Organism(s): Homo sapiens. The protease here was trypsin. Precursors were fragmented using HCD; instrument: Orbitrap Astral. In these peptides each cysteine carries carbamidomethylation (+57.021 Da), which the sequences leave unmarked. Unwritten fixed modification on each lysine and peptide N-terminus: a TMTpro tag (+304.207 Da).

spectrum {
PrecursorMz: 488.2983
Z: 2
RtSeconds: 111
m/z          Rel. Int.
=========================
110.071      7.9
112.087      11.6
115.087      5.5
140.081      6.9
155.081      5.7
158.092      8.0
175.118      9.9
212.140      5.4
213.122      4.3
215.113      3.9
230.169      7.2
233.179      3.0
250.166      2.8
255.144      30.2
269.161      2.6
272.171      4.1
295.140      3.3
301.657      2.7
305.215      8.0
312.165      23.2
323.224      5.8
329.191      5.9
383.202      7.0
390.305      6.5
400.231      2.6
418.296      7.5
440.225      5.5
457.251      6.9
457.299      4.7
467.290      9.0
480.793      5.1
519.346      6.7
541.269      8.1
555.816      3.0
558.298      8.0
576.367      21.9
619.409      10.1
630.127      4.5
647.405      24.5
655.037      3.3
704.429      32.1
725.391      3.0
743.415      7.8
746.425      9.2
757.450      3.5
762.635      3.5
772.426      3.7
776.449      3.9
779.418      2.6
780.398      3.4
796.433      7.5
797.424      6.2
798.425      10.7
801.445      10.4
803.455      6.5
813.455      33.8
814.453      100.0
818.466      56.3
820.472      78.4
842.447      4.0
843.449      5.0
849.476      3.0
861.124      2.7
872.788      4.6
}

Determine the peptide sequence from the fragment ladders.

A neutral mass of 974.582 Da follows from the precursor at m/z 488.2983 with charge 2+.

Here is the y series, read from the C-terminus and starting from water plus a proton (19.018):
y1 175.118: +156.100 = R
y2 272.171: +97.053 = P
y3 329.191: +57.020 = G
y4 400.231: +71.040 = A
y5 457.251: +57.020 = G
y6 558.298: +101.047 = T
Delta mass, final y ion to intact peptide (MH+): 417.29 = L/I with the terminal +304.21

Beginning at a proton (1.007), read the b ions from the N-terminus:
b1 418.296: +417.289 = L/I with the terminal +304.21
b2 519.346: +101.050 = T
b3 576.367: +57.021 = G
b4 647.405: +71.038 = A
b5 704.429: +57.024 = G
Last b ion to whole peptide (MH+, less water): 253.15 = a gap that could be P + R

The match is the peptide LTGAGPR. Its calculated mass is 974.583 Da. These steps cannot tell L from I.

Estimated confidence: confident
Explained peaks: b5 = 704.429 | y2-NH3 = 255.144 | b4 = 647.405 | y3-NH3 = 312.165 | b3 = 576.367 | Imm-R-NH3 = 112.087 | a4 = 619.409 | y1 = 175.118 | y6-NH3 = 541.269 | whole tag = 305.215 | y1-NH3 = 158.092 | y6 = 558.298 | b1 = 418.296 | y4-NH3 = 383.202 | y5 = 457.251 | b2 = 519.346 | a1 = 390.305 | y3 = 329.191 | y5-NH3 = 440.225 | y2 = 272.171 | y4 = 400.231